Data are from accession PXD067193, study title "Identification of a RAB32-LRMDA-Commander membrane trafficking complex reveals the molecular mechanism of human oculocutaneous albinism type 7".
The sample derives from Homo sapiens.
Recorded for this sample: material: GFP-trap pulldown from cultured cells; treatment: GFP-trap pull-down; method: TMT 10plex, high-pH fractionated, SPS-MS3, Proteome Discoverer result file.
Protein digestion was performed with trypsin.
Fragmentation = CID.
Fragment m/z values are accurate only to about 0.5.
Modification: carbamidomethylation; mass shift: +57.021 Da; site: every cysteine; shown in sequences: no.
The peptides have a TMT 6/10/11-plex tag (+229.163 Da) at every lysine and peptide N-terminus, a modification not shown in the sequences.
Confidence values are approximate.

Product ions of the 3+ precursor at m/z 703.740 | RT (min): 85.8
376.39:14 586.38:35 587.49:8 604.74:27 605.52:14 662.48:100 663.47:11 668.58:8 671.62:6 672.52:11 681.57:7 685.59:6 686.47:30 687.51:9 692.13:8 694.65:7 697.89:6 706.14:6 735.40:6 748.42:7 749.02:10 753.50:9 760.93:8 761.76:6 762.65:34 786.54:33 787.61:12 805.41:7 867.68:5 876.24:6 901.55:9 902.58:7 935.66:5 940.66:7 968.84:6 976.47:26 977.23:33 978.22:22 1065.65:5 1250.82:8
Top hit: ETEFKDDSLPIK, probability 99%
Mods: only the fixed ones
Explained intensity: 53%
Peaks accounted for:
376.39 14 y1
586.38 35 y3
587.49 8 y3 isotope
604.74 27 b6(2+)
605.52 14 n/a
662.48 100 b7(2+)
663.47 11 n/a
668.58 8 n/a
671.62 6 n/a
672.52 11 n/a
681.57 7 y4-H2O
685.59 6 n/a
686.47 30 n/a
687.51 9 n/a
692.13 8 n/a
694.65 7 n/a
697.89 6 n/a
706.14 6 b8(2+)
735.40 6 n/a
748.42 7 n/a
749.02 10 n/a
753.50 9 b9-H2O(2+)
760.93 8 y9(2+)
761.76 6 n/a
762.65 34 b9(2+)
786.54 33 y5
787.61 12 y5 isotope
805.41 7 n/a
867.68 5 n/a
876.24 6 y11(2+)
901.55 9 y6
902.58 7 n/a
935.66 5 n/a
940.66 7 n/a
968.84 6 n/a
976.47 26 n/a
977.23 33 n/a
978.22 22 n/a
1065.65 5 a5
1250.82 8 n/a